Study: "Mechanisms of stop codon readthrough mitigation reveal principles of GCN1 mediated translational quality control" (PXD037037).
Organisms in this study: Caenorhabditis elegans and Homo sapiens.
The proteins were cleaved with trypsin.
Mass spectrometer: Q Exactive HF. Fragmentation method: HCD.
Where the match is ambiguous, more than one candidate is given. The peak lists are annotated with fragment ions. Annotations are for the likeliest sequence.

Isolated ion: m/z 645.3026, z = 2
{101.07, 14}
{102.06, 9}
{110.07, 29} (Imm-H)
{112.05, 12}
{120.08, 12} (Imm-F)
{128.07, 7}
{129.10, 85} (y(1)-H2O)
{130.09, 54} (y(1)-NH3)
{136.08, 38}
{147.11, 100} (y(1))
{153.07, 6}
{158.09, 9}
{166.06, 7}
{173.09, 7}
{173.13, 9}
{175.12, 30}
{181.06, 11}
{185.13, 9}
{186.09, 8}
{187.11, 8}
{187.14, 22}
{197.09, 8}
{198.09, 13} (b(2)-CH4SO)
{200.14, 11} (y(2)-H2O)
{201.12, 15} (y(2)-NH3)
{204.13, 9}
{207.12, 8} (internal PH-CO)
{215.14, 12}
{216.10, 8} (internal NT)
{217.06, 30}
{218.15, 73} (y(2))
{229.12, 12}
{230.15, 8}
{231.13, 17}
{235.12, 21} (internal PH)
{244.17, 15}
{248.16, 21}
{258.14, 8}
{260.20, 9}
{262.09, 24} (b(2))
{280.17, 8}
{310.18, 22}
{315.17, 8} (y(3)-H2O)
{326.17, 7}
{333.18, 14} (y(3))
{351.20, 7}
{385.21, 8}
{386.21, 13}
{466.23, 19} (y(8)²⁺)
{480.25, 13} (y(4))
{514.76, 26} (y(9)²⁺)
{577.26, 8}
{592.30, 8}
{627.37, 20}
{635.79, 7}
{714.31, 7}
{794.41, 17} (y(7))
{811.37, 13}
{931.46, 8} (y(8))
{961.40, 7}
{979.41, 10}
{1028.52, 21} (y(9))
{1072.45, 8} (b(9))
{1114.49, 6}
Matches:
1. M(+15.99)NPHNTVFDAK, almost certain
Mods: oxidation on M1
Chemical formula: C55H84N16O18S
Matched intensity: 54%
Bond coverage: 7 of 10
Observed mass: 1288.591 Da
Specificity: one end was not made by the enzyme